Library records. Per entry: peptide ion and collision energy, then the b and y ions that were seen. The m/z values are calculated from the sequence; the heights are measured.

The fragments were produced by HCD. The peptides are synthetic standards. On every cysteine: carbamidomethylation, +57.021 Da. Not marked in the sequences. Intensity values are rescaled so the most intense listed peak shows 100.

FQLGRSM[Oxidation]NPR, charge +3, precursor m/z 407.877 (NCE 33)
175.119 -- 19 [y1]
272.172 -- 23 [y2]
276.134 -- 29 [b2]
417.206 -- 39 [y7^2]
473.748 -- 100 [y8^2]
537.777 -- 45 [y9^2]
620.282 -- 6 [y5]

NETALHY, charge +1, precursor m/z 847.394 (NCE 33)
182.081 -- 5 [y1]
244.093 -- 16 [b2]
319.140 -- 100 [y2]
345.140 -- 9 [b3]
416.178 -- 18 [b4]
432.224 -- 19 [y3]
503.261 -- 7 [y4]
529.262 -- 14 [b5]
604.309 -- 8 [y5]
666.321 -- 23 [b6]

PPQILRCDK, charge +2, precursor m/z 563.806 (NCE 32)
147.113 -- 5 [y1]
195.113 -- 4 [b2]
323.171 -- 4 [b3]
422.170 -- 3 [y3]
436.255 -- 2 [b4]
466.753 -- 9 [y7^2]
490.753 -- 20 [b8^2]
515.279 -- 100 [y8^2]
549.340 -- 1 [b5]
578.271 -- 3 [y4]
691.356 -- 7 [y5]
804.440 -- 17 [y6]
932.498 -- 14 [y7]
980.498 -- 2 [b8]
1029.551 -- 25 [y8]

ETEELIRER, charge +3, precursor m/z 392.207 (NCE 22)
175.119 -- 6 [y1]
230.635 -- 9 [y3^2]
231.098 -- 2 [b2]
287.177 -- 20 [y4^2]
343.719 -- 46 [y5^2]
408.240 -- 66 [y6^2]
472.762 -- 100 [y7^2]
523.285 -- 16 [y8^2]

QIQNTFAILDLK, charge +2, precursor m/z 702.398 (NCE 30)
147.113 -- 44 [y1]
242.150 -- 49 [b2]
260.197 -- 100 [y2]
370.208 -- 14 [b3]
375.224 -- 59 [y3]
484.251 -- 3 [b4]
488.308 -- 88 [y4]
581.827 -- 6 [y10^2]
585.299 -- 3 [b5]
601.392 -- 55 [y5]
672.429 -- 84 [y6]
803.405 -- 5 [b7]
819.497 -- 84 [y7]
916.489 -- 1 [b8]
920.545 -- 58 [y8]
1034.588 -- 93 [y9]
1162.647 -- 90 [y10]
1275.731 -- 6 [y11]

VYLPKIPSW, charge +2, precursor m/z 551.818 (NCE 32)
205.097 -- 10 [y1]
263.139 -- 96 [b2]
292.129 -- 6 [y2]
364.211 -- 13 [y6^2]
376.223 -- 9 [b3]
389.182 -- 57 [y3]
420.753 -- 11 [y7^2]
502.266 -- 10 [y4]
630.361 -- 5 [y5]
714.455 -- 9 [b6]
727.414 -- 100 [y6]
840.498 -- 40 [y7]
898.540 -- 7 [b8]
1003.561 -- 6 [y8]

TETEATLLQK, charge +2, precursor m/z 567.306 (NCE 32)
147.113 -- 11 [y1]
231.098 -- 98 [b2]
275.171 -- 20 [y2]
332.145 -- 9 [b3]
388.255 -- 25 [y3]
452.261 -- 2 [y8^2]
461.188 -- 2 [b4]
501.340 -- 15 [y4]
532.225 -- 1 [b5]
602.387 -- 27 [y5]
673.424 -- 52 [y6]
802.467 -- 31 [y7]
903.515 -- 100 [y8]
1032.557 -- 3 [y9]

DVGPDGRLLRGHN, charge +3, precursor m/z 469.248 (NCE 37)
133.061 -- 2 [y1]
215.103 -- 11 [b2]
270.120 -- 4 [y2]
327.141 -- 4 [y3]
433.259 -- 3 [y7^2]
461.770 -- 55 [y8^2]
483.242 -- 3 [y4]
519.284 -- 7 [y9^2]
567.810 -- 13 [y10^2]
596.326 -- 100 [y5]
709.410 -- 5 [y6]
865.511 -- 1 [y7]

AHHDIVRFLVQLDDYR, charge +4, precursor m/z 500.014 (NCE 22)
209.103 -- 4 [b2]
284.622 -- 4 [y4^2]
287.640 -- 2 [b5^2]
338.182 -- 26 [y2]
341.164 -- 10 [y5^2]
363.870 -- 6 [b9^3]
396.893 -- 15 [b10^3]
405.193 -- 5 [y6^2]
415.225 -- 1 [b7^2]
439.579 -- 39 [b11^3]
453.209 -- 21 [y3]
477.274 -- 3 [b12^3]
488.759 -- 4 [b8^2]
545.301 -- 55 [b9^2]
568.236 -- 63 [y4]
594.835 -- 100 [b10^2]
596.985 -- 1 [y14^3]
658.865 -- 90 [b11^2]
681.320 -- 55 [y5]
712.388 -- 3 [y11^2]
715.407 -- 4 [b12^2]
809.379 -- 9 [y6]